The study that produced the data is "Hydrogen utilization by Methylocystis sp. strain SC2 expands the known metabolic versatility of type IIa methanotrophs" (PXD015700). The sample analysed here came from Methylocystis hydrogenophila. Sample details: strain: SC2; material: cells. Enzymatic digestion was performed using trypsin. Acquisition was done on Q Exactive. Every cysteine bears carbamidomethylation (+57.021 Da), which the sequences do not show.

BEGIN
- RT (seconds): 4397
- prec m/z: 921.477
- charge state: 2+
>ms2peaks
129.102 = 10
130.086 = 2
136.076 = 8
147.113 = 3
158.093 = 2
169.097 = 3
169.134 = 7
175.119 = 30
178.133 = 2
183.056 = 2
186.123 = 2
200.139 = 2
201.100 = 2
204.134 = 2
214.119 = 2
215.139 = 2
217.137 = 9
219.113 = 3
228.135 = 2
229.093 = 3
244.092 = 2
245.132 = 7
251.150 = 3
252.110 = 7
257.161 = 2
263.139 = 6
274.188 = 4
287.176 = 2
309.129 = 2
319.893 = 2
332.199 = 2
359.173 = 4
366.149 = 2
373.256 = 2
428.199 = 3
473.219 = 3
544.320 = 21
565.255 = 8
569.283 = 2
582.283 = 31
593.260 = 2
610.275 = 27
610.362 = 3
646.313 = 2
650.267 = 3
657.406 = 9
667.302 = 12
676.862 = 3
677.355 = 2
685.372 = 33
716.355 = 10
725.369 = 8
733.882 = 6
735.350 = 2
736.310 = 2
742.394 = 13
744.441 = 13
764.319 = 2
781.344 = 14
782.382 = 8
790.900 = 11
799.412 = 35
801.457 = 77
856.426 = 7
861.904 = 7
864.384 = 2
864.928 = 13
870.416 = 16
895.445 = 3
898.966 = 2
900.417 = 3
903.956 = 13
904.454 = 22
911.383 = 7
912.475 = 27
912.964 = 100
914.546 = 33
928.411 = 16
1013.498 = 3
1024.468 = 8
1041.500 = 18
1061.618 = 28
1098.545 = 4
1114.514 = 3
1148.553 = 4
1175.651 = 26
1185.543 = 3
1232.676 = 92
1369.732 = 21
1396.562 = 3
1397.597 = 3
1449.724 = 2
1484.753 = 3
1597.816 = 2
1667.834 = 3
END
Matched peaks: y1 +R (175.119), y2 +V (274.188), y3 +V (373.256), y5 +GN (544.320), y6 +L (657.406), y7 +S (744.441), y8 +G (801.457), y9 +I (914.546), y10 +F (1061.618), y11 +N (1175.651), y12 +G (1232.676), y13 +H (1369.732), y13++ (685.372), y14++ +N (742.394), y15 +N (1597.816), y15++ (799.412), y16++ +M (864.928), b2 +LM (245.132), b3 +N (359.173), b4 +N (473.219), b5 +H (610.275), b6 +G (667.302), b7 +N (781.344), b8 +F (928.411), b9 +I (1041.500), b11 +GS (1185.543), b14++ +LGN (735.350), b16 +VV (1667.834), y1-NH3 (158.093), y2-NH3 (257.161), y13-NH3++ (676.862), y14-NH3++ (733.882), y15-NH3++ (790.900), y16-NH3++ (856.426), b5-NH3 (593.260), b6-NH3 (650.267), b7-NH3 (764.319), b8-NH3 (911.383), b9-NH3 (1024.468), a2 (217.137), a5 (582.283), a8 (900.417), a9 (1013.498), prec-H2O++ (912.475), prec-NH3++ (912.964), internal NV-CO (186.123), internal NN-CO (201.100), internal NV (214.119), internal NN (229.093), internal NH (252.110), internal NHG (309.129)
Assignment: LMNNHGNFIGSLGNVVR - secure
Modified residues: none
Molecular formula: C79H128N26O23S
Bond coverage: 15 of 16
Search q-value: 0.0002
Protein: Electron transfer flavoprotein-ubiquinone oxidoreductase (EHO51_09250, A0A3G8M707)
Precursor neutral mass: 1840.939 Da
Residues whose order the peaks leave open: G13-N14